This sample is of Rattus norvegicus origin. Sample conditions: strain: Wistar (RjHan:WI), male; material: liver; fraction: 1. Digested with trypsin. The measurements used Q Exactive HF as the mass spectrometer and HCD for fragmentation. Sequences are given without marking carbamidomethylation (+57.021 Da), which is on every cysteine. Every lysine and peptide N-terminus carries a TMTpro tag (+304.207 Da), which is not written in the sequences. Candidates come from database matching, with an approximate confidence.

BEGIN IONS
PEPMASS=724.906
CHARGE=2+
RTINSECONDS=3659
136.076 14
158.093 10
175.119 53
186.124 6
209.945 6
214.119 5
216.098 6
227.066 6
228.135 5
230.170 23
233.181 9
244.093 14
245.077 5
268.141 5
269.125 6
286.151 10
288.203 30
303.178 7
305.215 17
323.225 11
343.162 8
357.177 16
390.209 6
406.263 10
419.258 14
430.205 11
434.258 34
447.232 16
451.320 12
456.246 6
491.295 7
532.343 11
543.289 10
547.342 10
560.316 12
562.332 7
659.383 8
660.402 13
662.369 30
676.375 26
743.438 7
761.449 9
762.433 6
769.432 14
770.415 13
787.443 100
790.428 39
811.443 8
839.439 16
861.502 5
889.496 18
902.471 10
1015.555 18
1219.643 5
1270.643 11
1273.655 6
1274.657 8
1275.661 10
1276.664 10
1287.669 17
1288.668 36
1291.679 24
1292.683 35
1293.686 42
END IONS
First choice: EIDQVIGSQR
Reliability: 99%
Alternative assignments: none
Share of listed intensity explained: 53% | Backbone bonds with an ion: 9 of 9 | Order not fixed by the main ion series: none
Assigned peaks: 175.119: y(1), 303.178: y(2), 390.209: y(3), 447.232: y(4), 560.316: y(5), 659.383: y(6), 787.443: y(7), 902.471: y(8), 1015.555: y(9), 434.258: b(1), 547.342: b(2), 662.369: b(3), 790.428: b(4), 889.496: b(5), 158.093: y(1)-NH3, 286.151: y(2)-NH3, 430.205: y(4)-NH3, 543.289: y(5)-NH3, 769.432: y(7)-H2O, 770.415: y(7)-NH3, 406.263: a(1), 762.433: a(4), 861.502: a(5), 216.098: internal-SQ, 228.135: internal-QV, 244.093: internal-DQ, 343.162: internal-DQV, 357.177: internal-IDQ, 456.246: internal-IDQV, 305.215: cleaved tag